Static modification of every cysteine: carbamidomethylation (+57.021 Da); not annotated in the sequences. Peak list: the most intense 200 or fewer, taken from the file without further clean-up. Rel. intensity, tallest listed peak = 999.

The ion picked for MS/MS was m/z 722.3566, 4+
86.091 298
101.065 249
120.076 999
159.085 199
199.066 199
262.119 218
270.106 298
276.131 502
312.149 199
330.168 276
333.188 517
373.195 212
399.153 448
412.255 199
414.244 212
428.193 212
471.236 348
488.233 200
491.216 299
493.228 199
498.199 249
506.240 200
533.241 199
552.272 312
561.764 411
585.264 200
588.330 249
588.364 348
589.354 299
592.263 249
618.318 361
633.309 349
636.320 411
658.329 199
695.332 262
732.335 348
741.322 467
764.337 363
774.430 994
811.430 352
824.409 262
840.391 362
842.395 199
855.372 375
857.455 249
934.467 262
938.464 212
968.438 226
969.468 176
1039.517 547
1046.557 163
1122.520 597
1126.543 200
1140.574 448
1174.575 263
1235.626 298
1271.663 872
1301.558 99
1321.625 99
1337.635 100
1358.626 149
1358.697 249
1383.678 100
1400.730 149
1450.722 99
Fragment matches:
333.188	y(2)+ +WK
774.430	y(6)+
1174.575	y(10)+
1271.663	y(11)+ +P
636.320	y(11)++
1358.697	y(12)+ +S
741.322	b(6)+
855.372	b(8)+ +GG
428.193	b(8)++
968.438	b(9)+ +I
1122.520	b(11)-H2O+
561.764	b(11)-H2O++
1235.626	b(12)-H2O+
618.318	b(12)-H2O++
1383.678	b(13)-NH3+
270.106	int PGD
399.153	int PGDE
Proposed sequence: TSQTWHGGIATIFQSPGDEVWGVVWK (confidence 90%)
Calculated mass: 2885.4137 Da
Precursor mass error: -5.7 ppm
Explained intensity: 36%
Cleavages seen: 8 of 25
Protein match: Gamma-glutamylcyclotransferase (GGCT, O75223)
Taxon: Homo sapiens
Measured neutral mass: 2885.397 Da
Residues whose order the peaks leave open: T1-H6, A10-Q14, G17-V20, W21-V24, W25-K26

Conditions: Sample species: Homo sapiens. Recorded for this sample: strain: induced pluripotent stem cell line 606A1, passage 46; material: cell lysate. Cleaved with trypsin. Measurements were performed with TripleTOF 5600 as the instrument.